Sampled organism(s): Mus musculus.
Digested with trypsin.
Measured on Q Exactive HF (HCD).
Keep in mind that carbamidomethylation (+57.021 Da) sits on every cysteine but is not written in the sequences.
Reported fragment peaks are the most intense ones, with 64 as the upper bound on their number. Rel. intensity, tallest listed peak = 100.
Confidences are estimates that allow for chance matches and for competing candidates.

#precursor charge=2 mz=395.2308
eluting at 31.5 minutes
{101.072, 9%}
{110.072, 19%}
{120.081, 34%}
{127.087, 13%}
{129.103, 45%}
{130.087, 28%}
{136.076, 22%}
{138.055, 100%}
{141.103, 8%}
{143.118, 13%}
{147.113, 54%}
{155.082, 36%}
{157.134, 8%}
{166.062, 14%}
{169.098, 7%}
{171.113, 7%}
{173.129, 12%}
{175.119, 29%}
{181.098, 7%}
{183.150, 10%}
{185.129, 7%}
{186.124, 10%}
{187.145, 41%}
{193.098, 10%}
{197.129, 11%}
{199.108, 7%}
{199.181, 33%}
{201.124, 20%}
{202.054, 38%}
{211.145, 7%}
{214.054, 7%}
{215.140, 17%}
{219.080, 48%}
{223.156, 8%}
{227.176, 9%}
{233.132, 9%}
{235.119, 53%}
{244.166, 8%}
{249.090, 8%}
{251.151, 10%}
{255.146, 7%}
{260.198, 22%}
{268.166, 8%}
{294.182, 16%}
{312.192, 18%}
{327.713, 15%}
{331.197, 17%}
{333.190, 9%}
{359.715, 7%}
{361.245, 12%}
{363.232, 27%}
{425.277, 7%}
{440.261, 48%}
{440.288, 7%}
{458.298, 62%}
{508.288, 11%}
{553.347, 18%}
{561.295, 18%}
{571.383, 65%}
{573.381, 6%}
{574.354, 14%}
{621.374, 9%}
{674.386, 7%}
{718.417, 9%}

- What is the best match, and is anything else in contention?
  * AM[Oxidation]LPTLK: near certain

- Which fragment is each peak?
  147.11 y1 | 260.20 y2 | 361.25 y3 | 458.30 y4 | 571.38 y5 | 718.42 y6 | 359.72 y6(2+) | 219.08 b2 | 129.10 y1-H2O | 130.09 y1-NH3 | 440.29 y4-H2O | 327.71 y6-CH4SO(2+) | 155.08 b2-CH4SO | 268.17 b3-CH4SO | 363.23 precursor-CH4SO(2+) | 294.18 internal LPT-H2O | 312.19 internal LPT | 425.28 internal LPTL

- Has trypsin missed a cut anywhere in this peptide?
  Count: 0.

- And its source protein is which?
  Protein diaphanous homolog 2 (Diaph2, O70566), residues 359 to 365.

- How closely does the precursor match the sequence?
  The theoretical m/z is 395.2306, which gives an error of +0.6 ppm.